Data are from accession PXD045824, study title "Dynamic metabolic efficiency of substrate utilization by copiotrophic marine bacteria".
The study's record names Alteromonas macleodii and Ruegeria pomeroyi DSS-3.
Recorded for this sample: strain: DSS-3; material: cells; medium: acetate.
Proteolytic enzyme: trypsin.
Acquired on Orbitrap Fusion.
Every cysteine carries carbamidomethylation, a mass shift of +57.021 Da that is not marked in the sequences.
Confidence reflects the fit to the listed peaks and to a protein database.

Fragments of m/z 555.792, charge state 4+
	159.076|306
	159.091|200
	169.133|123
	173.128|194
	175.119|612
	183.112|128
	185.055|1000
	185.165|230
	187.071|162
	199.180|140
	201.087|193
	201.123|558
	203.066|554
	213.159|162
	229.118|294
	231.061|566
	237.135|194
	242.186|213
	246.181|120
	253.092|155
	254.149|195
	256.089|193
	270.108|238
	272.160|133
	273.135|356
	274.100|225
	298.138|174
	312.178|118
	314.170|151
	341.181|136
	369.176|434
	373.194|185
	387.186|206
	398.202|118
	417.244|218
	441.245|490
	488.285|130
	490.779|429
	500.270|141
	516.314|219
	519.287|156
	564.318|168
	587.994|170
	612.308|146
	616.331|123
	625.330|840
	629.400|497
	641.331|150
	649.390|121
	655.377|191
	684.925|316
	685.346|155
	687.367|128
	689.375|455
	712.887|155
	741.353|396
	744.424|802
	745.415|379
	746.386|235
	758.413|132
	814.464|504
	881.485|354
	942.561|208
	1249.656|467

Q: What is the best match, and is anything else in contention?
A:
- DDLDASLIKPGDVHDLVLER - almost certain

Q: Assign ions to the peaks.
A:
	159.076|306 unassigned
	159.091|200 unassigned
	169.133|123 unassigned
	173.128|194 unassigned
	175.119|612 y1
	183.112|128 unassigned
	185.055|1000 unassigned
	185.165|230 unassigned
	187.071|162 unassigned
	199.180|140 unassigned
	201.087|193 unassigned
	201.123|558 unassigned
	203.066|554 a2
	213.159|162 unassigned
	229.118|294 unassigned
	231.061|566 b2
	237.135|194 unassigned
	242.186|213 unassigned
	246.181|120 unassigned
	253.092|155 unassigned
	254.149|195 int(ASL-H2O)
	256.089|193 unassigned
	270.108|238 int(PGD)
	272.160|133 int(ASL)
	273.135|356 unassigned
	274.100|225 unassigned
	298.138|174 unassigned
	312.178|118 unassigned
	314.170|151 unassigned
	341.181|136 unassigned
	369.176|434 int(PGDV)
	373.194|185 unassigned
	387.186|206 int(LDAS)
	398.202|118 int(KPGD)
	417.244|218 y3
	441.245|490 y7²⁺
	488.285|130 unassigned
	490.779|429 y8²⁺
	500.270|141 unassigned
	516.314|219 y4
	519.287|156 unassigned
	564.318|168 y15³⁺
	587.994|170 y16³⁺
	612.308|146 unassigned
	616.331|123 unassigned
	625.330|840 y11²⁺
	629.400|497 y5
	641.331|150 unassigned
	649.390|121 unassigned
	655.377|191 unassigned
	684.925|316 unassigned
	685.346|155 unassigned
	687.367|128 unassigned
	689.375|455 y12²⁺
	712.887|155 unassigned
	741.353|396 unassigned
	744.424|802 y6
	745.415|379 unassigned
	746.386|235 unassigned
	758.413|132 unassigned
	814.464|504 unassigned
	881.485|354 y7
	942.561|208 unassigned
	1249.656|467 y11

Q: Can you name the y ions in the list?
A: y1, y3, y4, y5, y6, y7, y8, y11, y12, y15 and y16.

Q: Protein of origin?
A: Orotidine 5'-phosphate decarboxylase (pyrF, Q5LND3, Ruegeria pomeroyi), residues 122 to 141.

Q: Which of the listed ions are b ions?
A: b2.